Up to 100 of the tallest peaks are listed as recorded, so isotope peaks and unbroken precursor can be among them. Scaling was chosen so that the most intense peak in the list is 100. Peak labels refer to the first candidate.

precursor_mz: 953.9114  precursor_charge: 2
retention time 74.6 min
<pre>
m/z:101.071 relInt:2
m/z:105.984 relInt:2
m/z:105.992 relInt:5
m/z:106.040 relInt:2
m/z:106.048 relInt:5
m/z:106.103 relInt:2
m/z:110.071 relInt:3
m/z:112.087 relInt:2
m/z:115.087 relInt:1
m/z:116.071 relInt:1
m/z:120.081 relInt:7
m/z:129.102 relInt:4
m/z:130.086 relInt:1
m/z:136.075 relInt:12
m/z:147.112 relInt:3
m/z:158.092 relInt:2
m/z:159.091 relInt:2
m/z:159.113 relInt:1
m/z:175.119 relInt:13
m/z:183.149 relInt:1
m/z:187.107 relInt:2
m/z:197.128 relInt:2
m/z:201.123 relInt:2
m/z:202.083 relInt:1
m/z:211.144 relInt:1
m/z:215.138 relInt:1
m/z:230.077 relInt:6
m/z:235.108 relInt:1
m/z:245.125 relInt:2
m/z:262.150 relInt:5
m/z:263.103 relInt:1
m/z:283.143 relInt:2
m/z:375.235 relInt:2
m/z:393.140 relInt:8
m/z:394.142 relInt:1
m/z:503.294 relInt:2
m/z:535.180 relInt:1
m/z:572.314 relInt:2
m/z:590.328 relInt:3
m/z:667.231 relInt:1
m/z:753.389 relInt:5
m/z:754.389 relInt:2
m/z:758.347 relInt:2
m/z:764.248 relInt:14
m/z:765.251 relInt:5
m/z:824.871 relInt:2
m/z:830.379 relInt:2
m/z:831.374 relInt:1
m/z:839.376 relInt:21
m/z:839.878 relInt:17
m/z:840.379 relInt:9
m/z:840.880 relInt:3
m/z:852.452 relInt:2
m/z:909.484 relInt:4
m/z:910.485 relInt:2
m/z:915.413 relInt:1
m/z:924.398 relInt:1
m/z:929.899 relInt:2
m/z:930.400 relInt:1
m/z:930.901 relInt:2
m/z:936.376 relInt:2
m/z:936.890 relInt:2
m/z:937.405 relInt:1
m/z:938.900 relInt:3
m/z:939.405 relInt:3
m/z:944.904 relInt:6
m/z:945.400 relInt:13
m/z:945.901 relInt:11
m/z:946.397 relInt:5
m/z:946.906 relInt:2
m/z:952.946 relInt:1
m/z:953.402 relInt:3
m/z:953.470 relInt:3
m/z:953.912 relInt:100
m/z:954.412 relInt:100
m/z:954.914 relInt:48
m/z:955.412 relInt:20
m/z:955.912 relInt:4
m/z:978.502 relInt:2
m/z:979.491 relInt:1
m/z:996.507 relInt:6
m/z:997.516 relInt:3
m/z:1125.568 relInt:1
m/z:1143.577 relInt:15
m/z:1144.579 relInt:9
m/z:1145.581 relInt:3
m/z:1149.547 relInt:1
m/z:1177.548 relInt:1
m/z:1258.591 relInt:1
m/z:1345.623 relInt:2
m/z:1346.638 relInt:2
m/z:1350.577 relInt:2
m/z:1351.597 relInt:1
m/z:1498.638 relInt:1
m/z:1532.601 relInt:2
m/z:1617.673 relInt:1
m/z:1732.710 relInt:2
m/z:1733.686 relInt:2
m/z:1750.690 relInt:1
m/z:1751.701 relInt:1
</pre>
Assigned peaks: none made
Candidate: no confident match

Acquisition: Proteins were cut into peptides with trypsin. Measured on Q Exactive Plus (HCD).